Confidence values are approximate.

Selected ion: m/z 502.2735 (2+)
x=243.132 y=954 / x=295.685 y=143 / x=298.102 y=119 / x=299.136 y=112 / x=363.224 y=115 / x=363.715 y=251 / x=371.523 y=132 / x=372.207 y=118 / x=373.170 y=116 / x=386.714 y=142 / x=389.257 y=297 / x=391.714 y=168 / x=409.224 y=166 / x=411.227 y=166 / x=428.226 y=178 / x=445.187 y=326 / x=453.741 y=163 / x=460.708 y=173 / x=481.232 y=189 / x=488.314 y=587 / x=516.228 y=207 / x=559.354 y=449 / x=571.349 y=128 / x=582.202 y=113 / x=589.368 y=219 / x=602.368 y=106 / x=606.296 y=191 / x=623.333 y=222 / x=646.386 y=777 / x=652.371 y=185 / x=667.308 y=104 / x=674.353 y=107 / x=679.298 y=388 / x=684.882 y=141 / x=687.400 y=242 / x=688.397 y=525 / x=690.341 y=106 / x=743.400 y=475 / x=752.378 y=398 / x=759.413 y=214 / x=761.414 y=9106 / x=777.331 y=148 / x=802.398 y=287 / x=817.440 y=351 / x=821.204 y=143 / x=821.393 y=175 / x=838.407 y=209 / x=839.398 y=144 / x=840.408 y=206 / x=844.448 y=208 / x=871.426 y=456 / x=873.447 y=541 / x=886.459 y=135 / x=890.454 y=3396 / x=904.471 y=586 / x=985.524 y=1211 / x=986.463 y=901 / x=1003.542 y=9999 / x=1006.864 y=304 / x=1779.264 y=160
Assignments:
389.26  y2+ +K[+86.0368]R
488.31  y3+ +V
589.37  y4+ +T
646.39  y5+ +G
761.41  y6+ +D
890.45  y7+ +E
243.13  b2+ +IE
516.23  b5+ +DGT
571.35  y4-H2O+
743.40  y6-H2O+
372.21  y6-H2O++
873.45  y7-NH3+
1003.54  precursor+
373.17  internal-DGTV
Possible sequences: {"IEDGTVK[+86.0368]R": 0.90}
Formula: C42H74N12O16
Mass error: -2.1 ppm
Bonds covered: 6 of 7
Measured neutral mass: 1002.532 Da
Order not shown by the fragments: K7-R8

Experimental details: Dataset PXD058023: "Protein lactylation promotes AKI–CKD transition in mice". This one is from Mus musculus. Conditions of this sample: material: kidney. The peptides result from digestion with trypsin. These spectra were measured on timsTOF Pro. Fragment m/z values are singly charged equivalents where a charge could be assigned, and as recorded otherwise.